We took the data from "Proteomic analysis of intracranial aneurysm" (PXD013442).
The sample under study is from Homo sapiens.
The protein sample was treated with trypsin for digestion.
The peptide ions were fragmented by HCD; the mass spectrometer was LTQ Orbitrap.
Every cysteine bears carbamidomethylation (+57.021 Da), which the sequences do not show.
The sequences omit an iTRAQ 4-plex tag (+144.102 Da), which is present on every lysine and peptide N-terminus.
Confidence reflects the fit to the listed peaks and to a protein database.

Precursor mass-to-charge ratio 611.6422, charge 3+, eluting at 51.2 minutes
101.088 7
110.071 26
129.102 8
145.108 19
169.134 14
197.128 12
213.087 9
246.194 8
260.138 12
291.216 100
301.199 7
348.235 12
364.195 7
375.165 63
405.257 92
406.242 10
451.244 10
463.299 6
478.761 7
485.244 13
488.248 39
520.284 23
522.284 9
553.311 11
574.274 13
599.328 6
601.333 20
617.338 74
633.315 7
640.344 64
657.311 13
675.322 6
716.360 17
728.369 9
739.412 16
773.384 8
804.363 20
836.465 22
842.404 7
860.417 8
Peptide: DDILN[Deamidated]GSHPVSFDK
Est. probability: 99%
Alternative assignments: n/a
Chemical formula: C75[13C]6H125N19[15N]2O27; Error: -8.1 ppm; Matched intensity: 56%; Backbone bonds with an ion: 13 of 13; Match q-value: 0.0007; Protein: Talin-1 (TLN1, Q9Y490); Precursor neutral mass: 1831.905 Da; Order not fixed by the main ion series: none
Peak annotations: {"291.216": "y1", "406.242": "y2", "553.311": "y3", "640.344": "y4", "739.412": "y5", "836.465": "y6", "260.138": "b1", "375.165": "b2", "488.248": "b3", "601.333": "b4", "716.360": "b5", "773.384": "b6", "860.417": "b7", "842.404": "b7-H2O", "169.134": "int(PV-CO)", "197.128": "int(PV)", "110.071": "imm(H)", "145.108": "tag ion"}